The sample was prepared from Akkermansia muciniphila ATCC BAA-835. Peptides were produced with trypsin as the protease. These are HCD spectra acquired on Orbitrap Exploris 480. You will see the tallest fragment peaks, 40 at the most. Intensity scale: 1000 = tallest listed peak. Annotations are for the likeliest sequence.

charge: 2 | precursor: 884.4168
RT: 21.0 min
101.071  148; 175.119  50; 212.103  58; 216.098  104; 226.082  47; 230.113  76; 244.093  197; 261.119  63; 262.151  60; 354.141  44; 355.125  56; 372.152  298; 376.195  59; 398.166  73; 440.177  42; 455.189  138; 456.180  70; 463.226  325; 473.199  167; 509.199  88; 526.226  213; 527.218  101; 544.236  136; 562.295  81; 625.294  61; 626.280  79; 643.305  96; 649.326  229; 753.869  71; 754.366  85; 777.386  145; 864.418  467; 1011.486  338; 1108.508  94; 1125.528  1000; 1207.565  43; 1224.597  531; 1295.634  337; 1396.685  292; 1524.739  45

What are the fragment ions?
175.119	y1 +R
262.151	y2 +S
376.195	y3 +N
463.226	y4 +S
562.295	y5 +V
649.326	y6 +S
777.386	y7 +Q
864.418	y8 +S
1011.486	y9 +F
1125.528	y10 +N
1224.597	y11 +V
1295.634	y12 +A
1396.685	y13 +T
1524.739	y14 +Q
244.093	b2 +NE
372.152	b3 +Q
473.199	b4 +T
544.236	b5 +A
643.305	b6 +V
1108.508	y10-NH3
1207.565	y11-NH3
753.869	y14-H2O(2+)
754.366	y14-NH3(2+)
226.082	b2-H2O
354.141	b3-H2O
355.125	b3-NH3
455.189	b4-H2O
526.226	b5-H2O
625.294	b6-H2O
626.280	b6-NH3
216.098	a2
212.103	int QT-H2O
230.113	int QT
101.071	immonium Q

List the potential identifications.
#1 NEQTAVNFSQSVSNSR (99%)

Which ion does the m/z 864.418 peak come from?
The ion observed at m/z 864.418 is y8. It represents the last 8 residues (SQSVSNSR), charge 1+.

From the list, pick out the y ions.
y1, y2, y3, y4, y5, y6, y7, y8, y9, y10, y11, y12, y13 and y14.

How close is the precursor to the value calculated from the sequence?
From the calculated m/z, 884.4165, an error of +0.4 ppm follows.

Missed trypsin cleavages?
None were missed.